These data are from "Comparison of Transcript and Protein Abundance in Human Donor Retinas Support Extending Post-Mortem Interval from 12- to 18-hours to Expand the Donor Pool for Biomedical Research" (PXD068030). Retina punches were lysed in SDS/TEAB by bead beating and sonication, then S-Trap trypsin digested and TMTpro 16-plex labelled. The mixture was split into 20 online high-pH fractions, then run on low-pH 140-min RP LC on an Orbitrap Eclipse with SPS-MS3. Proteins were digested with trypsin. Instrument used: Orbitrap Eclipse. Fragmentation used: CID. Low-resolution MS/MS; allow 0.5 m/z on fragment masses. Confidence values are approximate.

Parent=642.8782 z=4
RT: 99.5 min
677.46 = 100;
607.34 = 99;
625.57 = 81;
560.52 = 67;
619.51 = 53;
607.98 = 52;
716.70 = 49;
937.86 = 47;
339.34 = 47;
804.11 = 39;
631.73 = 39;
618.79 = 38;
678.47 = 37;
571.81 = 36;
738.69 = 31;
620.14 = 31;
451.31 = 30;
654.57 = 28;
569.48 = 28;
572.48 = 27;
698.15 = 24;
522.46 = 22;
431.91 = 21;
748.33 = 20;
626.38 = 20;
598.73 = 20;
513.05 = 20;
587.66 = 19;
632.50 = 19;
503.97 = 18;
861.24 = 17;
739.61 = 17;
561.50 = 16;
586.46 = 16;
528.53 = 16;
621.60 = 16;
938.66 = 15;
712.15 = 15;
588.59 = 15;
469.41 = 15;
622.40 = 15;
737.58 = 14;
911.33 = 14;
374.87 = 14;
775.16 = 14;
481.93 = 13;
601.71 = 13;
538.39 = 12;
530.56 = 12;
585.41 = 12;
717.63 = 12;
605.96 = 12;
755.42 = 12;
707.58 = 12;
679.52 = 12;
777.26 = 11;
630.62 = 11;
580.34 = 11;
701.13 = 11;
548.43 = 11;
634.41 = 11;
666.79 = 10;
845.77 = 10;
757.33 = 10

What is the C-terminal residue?
K (lysine).

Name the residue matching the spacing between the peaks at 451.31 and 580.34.
Between the peaks lies a gap of 129.03, matching glutamate (E), for which the residue mass is 129.04.

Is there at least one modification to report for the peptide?
Yes, the peptide carries a TMTpro tag on the N-terminus and a TMTpro tag on K21.

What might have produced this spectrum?
[+304.2071]-AFAGASAGSLVASVLLTAPEK[+304.2071]
Est. probability: 99%
Runners-up: none

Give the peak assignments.
339.34 y3++
451.31 y1
560.52 b10-H2O++
569.48 b10++
580.34 y2
618.79 b11++
654.57 b12++
677.46 y3
678.47 y3 isotope
698.15 b13++
716.70 y11++
738.69 b14-H2O++
748.33 y4
804.11 b15++
911.33 b17++

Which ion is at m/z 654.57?
The peak at m/z 654.57 comes from b12++, that is, the first 12 residues (AFAGASAGSLVA), charge 2+.

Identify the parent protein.
Patatin-like phospholipase domain-containing protein 4 (PNPLA4, P41247), residues 38 to 58.

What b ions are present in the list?
b10, b11, b12, b13, b15 and b17.

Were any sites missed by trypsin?
No, none.